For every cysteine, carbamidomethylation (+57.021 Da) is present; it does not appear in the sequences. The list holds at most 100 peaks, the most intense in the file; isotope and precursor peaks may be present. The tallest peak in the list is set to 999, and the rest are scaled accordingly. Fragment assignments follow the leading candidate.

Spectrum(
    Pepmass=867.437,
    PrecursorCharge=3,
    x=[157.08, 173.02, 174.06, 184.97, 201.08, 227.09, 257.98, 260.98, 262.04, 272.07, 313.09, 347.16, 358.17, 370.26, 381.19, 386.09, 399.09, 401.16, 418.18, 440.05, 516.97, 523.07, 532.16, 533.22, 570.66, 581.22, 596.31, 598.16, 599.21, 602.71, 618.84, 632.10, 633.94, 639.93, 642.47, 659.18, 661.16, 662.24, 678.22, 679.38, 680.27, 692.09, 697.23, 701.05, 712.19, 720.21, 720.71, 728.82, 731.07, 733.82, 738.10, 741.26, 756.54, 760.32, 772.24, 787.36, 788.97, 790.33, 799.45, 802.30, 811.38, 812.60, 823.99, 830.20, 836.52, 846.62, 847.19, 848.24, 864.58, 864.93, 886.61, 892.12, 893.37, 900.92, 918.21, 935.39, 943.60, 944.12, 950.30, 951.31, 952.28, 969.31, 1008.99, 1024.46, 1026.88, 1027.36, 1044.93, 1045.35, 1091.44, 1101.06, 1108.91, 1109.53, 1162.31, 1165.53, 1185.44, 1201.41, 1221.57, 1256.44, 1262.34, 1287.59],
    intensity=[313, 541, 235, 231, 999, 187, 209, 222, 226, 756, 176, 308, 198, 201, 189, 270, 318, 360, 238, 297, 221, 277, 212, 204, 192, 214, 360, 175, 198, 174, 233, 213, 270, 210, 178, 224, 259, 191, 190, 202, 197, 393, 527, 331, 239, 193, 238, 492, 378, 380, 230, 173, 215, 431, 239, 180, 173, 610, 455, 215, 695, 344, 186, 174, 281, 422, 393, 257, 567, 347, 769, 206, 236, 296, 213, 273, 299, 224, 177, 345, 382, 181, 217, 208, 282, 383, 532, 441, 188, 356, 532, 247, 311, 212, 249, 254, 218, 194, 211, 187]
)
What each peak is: 347.16 [y3 +AEK]; 418.18 [y4 +A]; 532.16 [y5 +N]; 661.16 [y6 +E]; 760.32 [y7 +V]; 951.31 [y17²⁺]; 1008.99 [y18²⁺ +D]; 1044.93 [y19²⁺ +A]; 1108.91 [y20²⁺ +Q]; 201.08 [b2 +SI]; 272.07 [b3 +A]; 720.71 [b14²⁺]; 864.58 [b16²⁺ +QC]; 173.02 [a2]
Best match: SIALQADVTRPESAQCLVENAAEK
How sure: 99%
Lower-ranked matches: none
Mods: only the fixed ones | Molecular formula: C108H182N32O40S | Taxon: Trichodesmium erythraeum

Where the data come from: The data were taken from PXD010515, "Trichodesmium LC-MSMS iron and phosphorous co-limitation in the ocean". The sample was obtained from Trichodesmium erythraeum IMS101. The sample: strain: IMS101. Digestion protease: trypsin. Mass spectrometer used: Orbitrap Fusion. Low-resolution MS/MS; allow 0.5 m/z on fragment masses.